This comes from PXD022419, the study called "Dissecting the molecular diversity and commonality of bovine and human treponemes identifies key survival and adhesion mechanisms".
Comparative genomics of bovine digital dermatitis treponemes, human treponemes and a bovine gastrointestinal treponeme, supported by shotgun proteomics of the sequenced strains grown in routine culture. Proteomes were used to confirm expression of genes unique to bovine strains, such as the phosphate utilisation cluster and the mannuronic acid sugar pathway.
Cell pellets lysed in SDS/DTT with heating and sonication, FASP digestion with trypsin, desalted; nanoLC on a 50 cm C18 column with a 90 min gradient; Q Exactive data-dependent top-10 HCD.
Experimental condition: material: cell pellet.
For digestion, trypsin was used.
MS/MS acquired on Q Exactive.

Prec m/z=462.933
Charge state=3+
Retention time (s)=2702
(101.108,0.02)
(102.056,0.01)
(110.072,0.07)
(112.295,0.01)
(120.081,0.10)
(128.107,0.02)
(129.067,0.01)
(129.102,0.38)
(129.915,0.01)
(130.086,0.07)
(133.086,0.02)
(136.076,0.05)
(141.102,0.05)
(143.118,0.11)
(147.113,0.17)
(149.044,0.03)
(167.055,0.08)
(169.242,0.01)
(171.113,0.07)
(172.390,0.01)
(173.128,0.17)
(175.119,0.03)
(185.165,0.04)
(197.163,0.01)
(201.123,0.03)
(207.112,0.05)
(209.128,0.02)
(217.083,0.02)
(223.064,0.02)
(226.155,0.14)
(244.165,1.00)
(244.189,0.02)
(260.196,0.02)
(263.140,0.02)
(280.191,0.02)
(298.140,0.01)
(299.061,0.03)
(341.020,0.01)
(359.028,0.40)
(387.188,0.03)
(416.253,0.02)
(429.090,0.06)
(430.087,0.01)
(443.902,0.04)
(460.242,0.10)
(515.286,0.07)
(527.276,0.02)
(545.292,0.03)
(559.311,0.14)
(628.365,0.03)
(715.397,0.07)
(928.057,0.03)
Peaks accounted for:
ion	m/z
y1 +K	147.113
y2 +P	244.165
y4 +TD	460.242
y5 +V	559.311
b2 +SI	201.123
b4 +KS	416.253
b5 +E	545.292
b7 +LG	715.397
y1-H2O	129.102
y1-NH3	130.086
y2-H2O	226.155
b5-H2O	527.276
a2	173.128
int LG-CO	143.118
int LG	171.113
int SE	217.083
int SELG	387.188
imm K	101.108
imm E	102.056
Candidate: SIKSELGLVTDPK
Match probability: 99%
PTMs: none
Formula: C61H107N15O21
Intensity explained: 64%
Cleavages seen: 8 of 12
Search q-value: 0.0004
Protein: Lon protease (lon, A0A0B7GSF2)
Residues: 291-303
Order taken from the database: S1-I2, K3-S4, L6-G7, T10-D11